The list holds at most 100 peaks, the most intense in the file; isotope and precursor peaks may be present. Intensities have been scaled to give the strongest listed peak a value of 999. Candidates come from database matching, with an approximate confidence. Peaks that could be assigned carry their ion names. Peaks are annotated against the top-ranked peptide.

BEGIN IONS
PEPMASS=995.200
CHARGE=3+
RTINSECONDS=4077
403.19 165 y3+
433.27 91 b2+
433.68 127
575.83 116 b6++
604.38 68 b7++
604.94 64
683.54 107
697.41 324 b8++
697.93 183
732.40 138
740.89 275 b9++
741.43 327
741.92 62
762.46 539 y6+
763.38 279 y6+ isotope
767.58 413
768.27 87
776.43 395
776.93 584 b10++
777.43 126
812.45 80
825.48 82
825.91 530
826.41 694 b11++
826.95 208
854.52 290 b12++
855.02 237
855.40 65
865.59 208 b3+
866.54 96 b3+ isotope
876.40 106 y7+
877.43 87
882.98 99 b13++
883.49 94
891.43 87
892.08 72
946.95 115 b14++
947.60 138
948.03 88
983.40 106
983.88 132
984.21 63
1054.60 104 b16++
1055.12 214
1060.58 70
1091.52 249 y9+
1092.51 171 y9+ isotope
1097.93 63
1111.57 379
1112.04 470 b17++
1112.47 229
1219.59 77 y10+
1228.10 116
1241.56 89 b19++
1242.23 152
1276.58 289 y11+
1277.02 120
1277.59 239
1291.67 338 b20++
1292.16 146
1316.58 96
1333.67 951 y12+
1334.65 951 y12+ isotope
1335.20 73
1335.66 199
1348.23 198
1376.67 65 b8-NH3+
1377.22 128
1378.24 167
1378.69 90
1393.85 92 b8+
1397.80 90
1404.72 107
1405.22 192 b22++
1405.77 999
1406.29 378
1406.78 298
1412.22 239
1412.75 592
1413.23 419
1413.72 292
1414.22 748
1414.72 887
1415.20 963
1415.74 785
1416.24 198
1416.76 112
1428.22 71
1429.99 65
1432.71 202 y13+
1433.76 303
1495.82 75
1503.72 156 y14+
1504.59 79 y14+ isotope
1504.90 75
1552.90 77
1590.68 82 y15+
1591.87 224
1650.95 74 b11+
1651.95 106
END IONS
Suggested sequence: (+304.21)-GAK(+304.21)PTSGWSAVGGQTNNPYVLDR [near certain]
Mods: a TMTpro tag on the N-terminus and a TMTpro tag on K3
Matched intensity: 37%
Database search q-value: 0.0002
Observed mass: 2982.578 Da
Order taken from the database: G1-A2, P4-S6, T15-N16, P18-Y19, L21-D22

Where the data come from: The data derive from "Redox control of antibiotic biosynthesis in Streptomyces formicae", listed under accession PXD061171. In terms of species, the sample is from Streptomyces formicae. Experimental condition: material: whole-cell biomass; medium: SFM agar; time: 5 days growth. Proteolysis: trypsin. Spectra were recorded on Orbitrap Eclipse using CID fragmentation. Fragments were measured at unit resolution, so match them within 0.5 m/z.